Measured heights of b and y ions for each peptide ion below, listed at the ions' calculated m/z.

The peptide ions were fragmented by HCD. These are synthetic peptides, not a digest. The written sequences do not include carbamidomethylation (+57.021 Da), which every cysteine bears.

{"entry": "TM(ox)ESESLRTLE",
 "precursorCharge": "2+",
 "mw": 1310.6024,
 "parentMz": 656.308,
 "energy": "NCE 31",
 "peaks": [[148.060,14,"y1"],[249.090,51,"b2"],[261.145,5,"y2"],[362.192,2,"y3"],[378.133,21,"b3"],[465.165,5,"b4"],[475.716,4,"b8²⁺"],[518.293,14,"y4"],[526.240,16,"b9²⁺"],[582.782,6,"b10²⁺"],[594.208,2,"b5"],[605.785,6,"y10²⁺"],[631.377,9,"y5"],[718.409,28,"y6"],[847.452,24,"y7"],[934.484,58,"y8"],[950.425,6,"b8"],[1051.472,5,"b9"],[1063.527,100,"y9"],[1210.562,3,"y10"]]}

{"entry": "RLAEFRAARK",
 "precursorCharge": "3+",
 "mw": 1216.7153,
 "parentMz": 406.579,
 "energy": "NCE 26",
 "peaks": [[147.113,4,"y1"],[341.230,4,"b3"],[374.732,100,"y6²⁺"],[387.224,11,"b6²⁺"],[445.288,5,"y4"],[458.262,3,"b8²⁺"],[470.272,61,"b4"],[474.772,5,"y8²⁺"],[531.314,6,"y9²⁺"],[536.312,5,"b9²⁺"],[617.341,1,"b5"]]}

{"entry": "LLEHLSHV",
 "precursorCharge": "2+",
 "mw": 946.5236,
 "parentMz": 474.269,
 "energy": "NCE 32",
 "peaks": [[118.086,21,"y1"],[227.175,63,"b2"],[255.145,68,"y2"],[296.664,65,"y5²⁺"],[342.177,89,"y3"],[356.218,3,"b3"],[361.185,40,"y6²⁺"],[415.730,17,"b7²⁺"],[417.727,75,"y7²⁺"],[455.261,61,"y4"],[493.277,26,"b4"],[592.320,81,"y5"],[606.361,13,"b5"],[693.393,21,"b6"],[721.363,100,"y6"],[830.452,7,"b7"],[834.447,32,"y7"]]}

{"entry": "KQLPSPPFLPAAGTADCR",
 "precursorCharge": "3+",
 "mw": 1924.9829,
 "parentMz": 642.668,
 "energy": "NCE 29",
 "peaks": [[175.119,10,"y1"],[311.634,3,"y5²⁺"],[326.195,8,"b6²⁺"],[335.150,49,"y2"],[370.245,9,"b3"],[374.721,14,"b7²⁺"],[448.255,6,"b8²⁺"],[450.177,5,"y3"],[459.709,100,"y9²⁺"],[504.797,5,"b9²⁺"],[516.251,5,"y10²⁺"],[521.214,11,"y4"],[553.324,5,"b10²⁺"],[554.330,16,"b5"],[588.842,2,"b11²⁺"],[622.261,14,"y5"],[651.382,4,"b6"],[679.283,61,"y6"],[686.838,6,"y13²⁺"],[750.320,51,"y7"],[821.357,28,"y8"],[895.504,56,"b8"],[918.410,97,"y9"],[1008.588,60,"b9"]]}

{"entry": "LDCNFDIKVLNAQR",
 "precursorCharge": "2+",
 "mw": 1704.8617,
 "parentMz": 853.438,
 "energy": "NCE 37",
 "peaks": [[175.119,25,"y1"],[229.118,18,"b2"],[303.178,10,"y2"],[374.215,19,"y3"],[389.149,22,"b3"],[414.756,6,"y7²⁺"],[471.298,4,"y8²⁺"],[488.258,37,"y4"],[503.192,6,"b4"],[601.342,75,"y5"],[602.346,18,"y10²⁺"],[650.260,10,"b5"],[659.367,7,"y11²⁺"],[700.410,92,"y6"],[739.383,12,"y12²⁺"],[765.287,12,"b6"],[796.896,8,"y13²⁺"],[828.505,100,"y7"],[878.371,2,"b7"],[941.589,72,"y8"],[1056.616,73,"y9"],[1105.535,4,"b9"],[1203.684,31,"y10"],[1317.727,15,"y11"]]}

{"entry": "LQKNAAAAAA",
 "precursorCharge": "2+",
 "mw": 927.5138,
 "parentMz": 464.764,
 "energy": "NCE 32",
 "peaks": [[161.092,100,"y2"],[232.129,10,"y3"],[242.150,31,"b2"],[313.685,23,"b6²⁺"],[349.203,53,"b7²⁺"],[384.722,17,"b8²⁺"],[408.222,71,"y9²⁺"],[484.288,5,"b4"],[555.325,14,"b5"],[626.362,33,"b6"],[687.378,18,"y8"],[697.399,63,"b7"],[768.436,52,"b8"],[815.437,7,"y9"],[839.473,3,"b9"]]}

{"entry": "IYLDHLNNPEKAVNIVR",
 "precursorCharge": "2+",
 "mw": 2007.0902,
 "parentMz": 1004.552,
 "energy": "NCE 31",
 "peaks": [[175.119,26,"y1"],[277.155,17,"b2"],[501.314,9,"y4"],[505.266,5,"b4"],[513.309,7,"y9²⁺"],[600.383,6,"y5"],[642.325,29,"b5"],[671.420,20,"y6"],[752.423,100,"y13²⁺"],[755.409,36,"b6"],[799.515,19,"y7"],[809.937,23,"y14²⁺"],[866.479,29,"y15²⁺"],[869.452,6,"b7"],[948.010,21,"y16²⁺"],[983.495,30,"b8"],[1025.610,68,"y9"],[1139.653,22,"y10"],[1253.696,57,"y11"],[1366.780,18,"y12"]]}

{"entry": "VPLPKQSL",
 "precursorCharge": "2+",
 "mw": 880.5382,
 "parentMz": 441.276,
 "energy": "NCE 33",
 "peaks": [[132.102,7,"y1"],[197.128,18,"b2"],[219.134,6,"y2"],[286.674,4,"y5²⁺"],[310.213,2,"b3"],[343.216,1,"y6²⁺"],[347.193,10,"y3"],[391.742,12,"y7²⁺"],[475.287,8,"y4"],[572.340,100,"y5"],[685.424,18,"y6"],[782.477,9,"y7"]]}

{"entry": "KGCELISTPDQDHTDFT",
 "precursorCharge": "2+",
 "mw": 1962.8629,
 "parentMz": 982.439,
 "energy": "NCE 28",
 "peaks": [[267.134,3,"y2"],[346.154,7,"b3"],[475.197,14,"b4"],[588.281,31,"b5"],[620.267,21,"y5"],[701.365,55,"b6"],[735.294,7,"y6"],[741.338,34,"b13²⁺"],[788.397,21,"b7"],[791.862,28,"b14²⁺"],[849.375,100,"b15²⁺"],[863.353,7,"y7"],[889.445,34,"b8"],[922.910,59,"b16²⁺"],[1075.433,45,"y9"],[1101.525,14,"b10"],[1176.480,14,"y10"],[1229.583,3,"b11"],[1263.512,28,"y11"],[1344.610,10,"b12"],[1376.596,7,"y12"]]}

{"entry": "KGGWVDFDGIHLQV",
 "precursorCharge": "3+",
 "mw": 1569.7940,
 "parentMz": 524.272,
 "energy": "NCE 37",
 "peaks": [[118.086,24,"y1"],[186.124,3,"b2"],[243.145,9,"b3"],[246.145,3,"y2"],[429.224,44,"b4"],[496.288,20,"y4"],[528.293,40,"b5"],[606.793,22,"b11²⁺"],[609.372,3,"y5"],[643.320,100,"b6"],[663.336,5,"b12²⁺"],[666.393,20,"y6"],[781.420,18,"y7"],[790.388,5,"b7"],[928.489,4,"y8"],[962.437,7,"b9"],[1043.516,3,"y9"],[1075.521,24,"b10"]]}

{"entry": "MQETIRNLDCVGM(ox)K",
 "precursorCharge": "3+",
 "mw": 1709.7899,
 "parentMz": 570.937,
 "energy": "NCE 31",
 "peaks": [[147.113,11,"y1"],[260.106,31,"b2"],[294.148,5,"y2"],[351.170,14,"y3"],[389.149,5,"b3"],[437.216,2,"b7²⁺"],[450.238,5,"y4"],[551.271,1,"b9²⁺"],[554.766,7,"y9²⁺"],[610.269,12,"y5"],[611.308,9,"y10²⁺"],[661.831,24,"y11²⁺"],[725.296,7,"y6"],[726.353,100,"y12²⁺"],[759.382,7,"b6"],[790.382,42,"y13²⁺"],[873.425,2,"b7"],[1101.536,5,"b9"]]}

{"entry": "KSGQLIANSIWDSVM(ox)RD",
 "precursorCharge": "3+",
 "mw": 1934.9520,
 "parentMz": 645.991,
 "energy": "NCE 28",
 "peaks": [[134.045,4,"y1"],[290.146,8,"y2"],[349.713,2,"b7²⁺"],[401.214,3,"b4"],[406.735,3,"b8²⁺"],[437.181,15,"y3"],[450.251,29,"b9²⁺"],[462.698,24,"y7²⁺"],[506.793,1,"b10²⁺"],[514.298,8,"b5"],[519.240,2,"y8²⁺"],[536.250,10,"y4"],[599.833,8,"b11²⁺"],[623.282,36,"y5"],[627.382,16,"b6"],[698.420,9,"b7"],[700.862,1,"b13²⁺"],[738.309,53,"y6"],[812.462,10,"b8"],[899.495,44,"b9"],[924.388,100,"y7"],[1012.579,32,"b10"],[1037.472,3,"y8"]]}

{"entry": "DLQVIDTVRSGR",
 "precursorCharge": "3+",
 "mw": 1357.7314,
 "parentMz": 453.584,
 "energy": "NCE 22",
 "peaks": [[229.118,18,"b2"],[338.198,4,"y6²⁺"],[357.177,13,"b3"],[395.712,10,"y7²⁺"],[452.254,44,"y8²⁺"],[456.245,4,"b4"],[501.788,86,"y9²⁺"],[565.817,100,"y10²⁺"]]}

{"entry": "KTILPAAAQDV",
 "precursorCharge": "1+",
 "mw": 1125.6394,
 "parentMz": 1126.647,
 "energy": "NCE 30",
 "peaks": [[343.234,5,"b3"],[361.172,7,"y3"],[432.209,4,"y4"],[456.318,17,"b4"],[503.246,5,"y5"],[553.371,4,"b5"],[574.283,2,"y6"],[624.408,11,"b6"],[671.336,100,"y7"],[695.445,21,"b7"],[766.482,24,"b8"],[784.420,15,"y8"],[894.541,16,"b9"],[1009.568,16,"b10"]]}